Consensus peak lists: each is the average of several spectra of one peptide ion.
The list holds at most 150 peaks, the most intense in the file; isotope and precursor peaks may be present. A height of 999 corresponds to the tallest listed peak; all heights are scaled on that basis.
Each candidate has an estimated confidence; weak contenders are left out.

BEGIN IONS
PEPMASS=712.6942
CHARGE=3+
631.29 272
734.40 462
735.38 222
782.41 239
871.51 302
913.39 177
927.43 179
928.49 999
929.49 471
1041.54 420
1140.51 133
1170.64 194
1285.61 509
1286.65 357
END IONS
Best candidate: AYTPTSMVDEIGHFDLLVK
Match confidence: 0.90
Cleavages seen: 6 of 18; Protein match: Nitrate reductase [NADH] 1 (NNR1, P17571); Location: 414-432; Order not fixed by the main ion series: A1-V8, F14-K19
Peak assignments: 734.40: y6 | 735.38: y6 isotope | 871.51: y7 | 928.49: y8 | 929.49: y8 isotope | 1041.54: y9 | 1170.64: y10 | 1285.61: y11 | 1286.65: y11 isotope

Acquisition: This one is from Zea mays. The spectra were recorded with HCD fragmentation. Expect fragment mass errors of up to 0.5 m/z.